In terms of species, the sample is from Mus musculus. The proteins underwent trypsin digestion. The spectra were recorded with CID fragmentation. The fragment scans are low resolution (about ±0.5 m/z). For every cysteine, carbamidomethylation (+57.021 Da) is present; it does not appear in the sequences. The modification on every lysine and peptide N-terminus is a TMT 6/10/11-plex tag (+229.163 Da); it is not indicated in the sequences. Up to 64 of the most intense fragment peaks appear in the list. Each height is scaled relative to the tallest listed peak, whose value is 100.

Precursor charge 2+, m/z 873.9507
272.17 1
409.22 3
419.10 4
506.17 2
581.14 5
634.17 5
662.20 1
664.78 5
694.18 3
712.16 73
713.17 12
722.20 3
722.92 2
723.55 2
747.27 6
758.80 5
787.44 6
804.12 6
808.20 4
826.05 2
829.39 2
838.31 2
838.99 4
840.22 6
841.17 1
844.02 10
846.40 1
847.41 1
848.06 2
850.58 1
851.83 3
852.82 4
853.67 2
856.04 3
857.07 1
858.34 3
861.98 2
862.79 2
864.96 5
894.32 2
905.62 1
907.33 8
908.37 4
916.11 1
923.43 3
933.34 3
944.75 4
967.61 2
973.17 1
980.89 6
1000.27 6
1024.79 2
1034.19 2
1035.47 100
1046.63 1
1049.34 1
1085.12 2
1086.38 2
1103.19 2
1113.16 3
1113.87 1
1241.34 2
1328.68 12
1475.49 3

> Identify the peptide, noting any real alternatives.
- LYQLCQPPVDGDL, 99%

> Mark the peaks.
y4 at 419.10, b2 at 506.17, b3 at 634.17, y7-H2O at 694.18, y7 at 712.16, y7 13C at 713.17, b4 at 747.27, y8 at 840.22, y8 13C at 841.17, prec-H2O²⁺ at 864.96, b5 at 907.33, b5 13C at 908.37, y9 at 1000.27, b6 at 1035.47, b9 at 1328.68